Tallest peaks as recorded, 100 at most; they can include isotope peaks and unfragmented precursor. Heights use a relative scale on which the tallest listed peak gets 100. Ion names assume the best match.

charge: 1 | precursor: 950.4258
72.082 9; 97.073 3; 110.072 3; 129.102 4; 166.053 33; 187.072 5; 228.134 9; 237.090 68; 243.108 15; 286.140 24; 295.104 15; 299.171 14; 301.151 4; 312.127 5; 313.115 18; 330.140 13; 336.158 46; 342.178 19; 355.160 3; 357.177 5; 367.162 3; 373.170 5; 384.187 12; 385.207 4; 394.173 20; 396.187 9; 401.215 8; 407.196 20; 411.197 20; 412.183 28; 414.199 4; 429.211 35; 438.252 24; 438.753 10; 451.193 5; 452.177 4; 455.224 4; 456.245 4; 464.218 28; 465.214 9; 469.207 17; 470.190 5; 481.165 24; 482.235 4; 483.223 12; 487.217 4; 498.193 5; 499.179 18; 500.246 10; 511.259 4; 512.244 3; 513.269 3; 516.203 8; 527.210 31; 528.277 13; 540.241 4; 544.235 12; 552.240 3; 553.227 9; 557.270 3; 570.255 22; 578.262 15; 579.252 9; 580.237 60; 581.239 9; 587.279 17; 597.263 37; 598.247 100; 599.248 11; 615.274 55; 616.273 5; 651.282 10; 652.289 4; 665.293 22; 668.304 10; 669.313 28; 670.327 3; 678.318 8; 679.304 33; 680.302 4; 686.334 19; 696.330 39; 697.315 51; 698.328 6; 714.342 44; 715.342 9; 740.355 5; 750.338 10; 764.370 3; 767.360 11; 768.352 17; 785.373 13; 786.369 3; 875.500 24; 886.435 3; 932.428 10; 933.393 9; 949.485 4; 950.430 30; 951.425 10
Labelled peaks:
| m/z | ion |
|---|---|
| 166.053 | y1 |
| 237.090 | y2 |
| 336.158 | y3 |
| 407.196 | y4 |
| 464.218 | y5 |
| 578.262 | y6 |
| 665.293 | y7 |
| 764.370 | y8 |
| 187.072 | b2 |
| 286.140 | b3 |
| 373.170 | b4 |
| 487.217 | b5 |
| 544.235 | b6 |
| 615.274 | b7 |
| 714.342 | b8 |
| 785.373 | b9 |
| 469.207 | b5-H2O |
| 470.190 | b5-NH3 |
| 527.210 | b6-NH3 |
| 597.263 | b7-H2O |
| 598.247 | b7-NH3 |
| 696.330 | b8-H2O |
| 697.315 | b8-NH3 |
| 767.360 | b9-H2O |
| 768.352 | b9-NH3 |
| 587.279 | a7 |
| 933.393 | parent-NH3 |
| 950.430 | parent |
| 228.134 | int(GAV) |
| 243.108 | int(NGA) |
| 299.171 | int(GAVA) |
| 301.151 | int(VSN) |
| 330.140 | int(SNGA) |
| 342.178 | int(NGAV) |
| 72.082 | imm(V) |
| 599.248 | b7-NH3+i |
| 616.273 | b7+i |
| 715.342 | b8+i |
| 951.425 | parent+i |
Best candidate: GEVSNGAVAM[Oxidation] (99%)
Calculated mass: 949.4175 Da; Cleavages seen: 8 of 9; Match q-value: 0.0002; Source protein: Transformation/transcription domain-associated protein (TRRAP, Q9Y4A5); Protein's organism: Homo sapiens; Observed mass: 949.419 Da

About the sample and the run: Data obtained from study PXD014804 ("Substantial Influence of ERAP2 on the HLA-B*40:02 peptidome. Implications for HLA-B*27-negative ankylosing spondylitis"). Sample organism: Homo sapiens. No digest: the peptides were measured without adding a protease. MS2 spectra: HCD, acquired on Q Exactive.